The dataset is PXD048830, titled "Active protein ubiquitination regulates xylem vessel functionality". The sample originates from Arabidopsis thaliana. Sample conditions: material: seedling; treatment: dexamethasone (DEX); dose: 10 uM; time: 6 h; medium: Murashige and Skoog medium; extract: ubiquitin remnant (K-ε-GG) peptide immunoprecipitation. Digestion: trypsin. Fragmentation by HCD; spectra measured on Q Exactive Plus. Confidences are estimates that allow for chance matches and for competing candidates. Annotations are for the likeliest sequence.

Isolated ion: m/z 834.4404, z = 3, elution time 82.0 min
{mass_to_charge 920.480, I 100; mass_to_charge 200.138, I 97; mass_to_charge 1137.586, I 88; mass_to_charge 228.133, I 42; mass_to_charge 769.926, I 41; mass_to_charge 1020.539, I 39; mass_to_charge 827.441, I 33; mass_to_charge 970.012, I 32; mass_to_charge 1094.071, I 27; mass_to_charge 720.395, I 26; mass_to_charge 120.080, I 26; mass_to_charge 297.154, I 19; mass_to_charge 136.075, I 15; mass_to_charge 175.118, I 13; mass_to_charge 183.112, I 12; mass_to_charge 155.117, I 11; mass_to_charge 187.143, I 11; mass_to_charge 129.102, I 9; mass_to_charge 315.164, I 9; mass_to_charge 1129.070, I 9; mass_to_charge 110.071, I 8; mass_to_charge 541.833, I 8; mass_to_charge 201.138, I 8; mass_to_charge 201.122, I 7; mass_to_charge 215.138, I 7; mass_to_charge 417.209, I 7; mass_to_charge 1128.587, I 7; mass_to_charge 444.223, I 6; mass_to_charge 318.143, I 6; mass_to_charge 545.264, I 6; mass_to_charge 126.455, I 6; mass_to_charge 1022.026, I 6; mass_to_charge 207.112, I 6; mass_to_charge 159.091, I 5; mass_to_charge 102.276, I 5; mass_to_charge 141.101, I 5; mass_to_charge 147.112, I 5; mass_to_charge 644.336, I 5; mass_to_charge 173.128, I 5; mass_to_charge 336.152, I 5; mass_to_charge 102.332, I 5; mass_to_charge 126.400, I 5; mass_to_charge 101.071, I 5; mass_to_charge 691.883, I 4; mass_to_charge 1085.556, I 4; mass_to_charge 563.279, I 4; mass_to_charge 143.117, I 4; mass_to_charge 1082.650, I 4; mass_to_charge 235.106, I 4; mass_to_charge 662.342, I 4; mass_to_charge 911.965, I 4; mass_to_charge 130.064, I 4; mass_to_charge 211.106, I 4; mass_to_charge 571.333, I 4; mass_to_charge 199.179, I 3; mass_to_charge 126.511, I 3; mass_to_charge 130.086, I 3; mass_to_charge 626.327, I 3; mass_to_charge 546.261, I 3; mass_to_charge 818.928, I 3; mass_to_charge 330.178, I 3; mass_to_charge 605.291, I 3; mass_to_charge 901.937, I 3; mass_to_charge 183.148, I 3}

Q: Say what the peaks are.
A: 175.118 y1 +R, 571.333 y4 +PLW, 1082.650 y7 +K[+114.0429]IR, 541.833 y7^2, 691.883 y10^2 +GQD, 720.395 y11^2 +G, 769.926 y12^2 +V, 827.441 y13^2 +D, 920.480 y14^2 +W, 970.012 y15^2 +V, 1020.539 y16^2 +T, 1094.071 y17^2 +F, 1137.586 y18^2 +S, 228.133 b2 +NI, 315.164 b3 +S, 563.279 b5 +FT, 662.342 b6 +V, 818.928 y13-NH3^2, 911.965 y14-NH3^2, 1085.556 y17-NH3^2, 1128.587 y18-H2O^2, 1129.070 y18-NH3^2, 211.106 b2-NH3, 297.154 b3-H2O, 444.223 b4-H2O, 545.264 b5-H2O, 644.336 b6-H2O, 200.138 a2, 173.128 int. IS-CO, 183.112 int. IS-H2O, 201.122 int. IS, 207.112 int. SF-CO, 235.106 int. SF, 318.143 int. SFT-H2O, 336.152 int. SFT, 101.071 immonium Q, 120.080 immonium F, 159.091 immonium W

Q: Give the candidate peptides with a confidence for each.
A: NISFTVWDVGGQDK[+114.0429]IRPLWR (99%)

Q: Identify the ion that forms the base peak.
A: Peak m/z 920.480 -> y14^2: the last 14 residues (WDVGGQDKIRPLWR), charge 2+.

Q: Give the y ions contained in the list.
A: y1, y4, y7, y10, y11, y12, y13, y14, y15, y16, y17 and y18.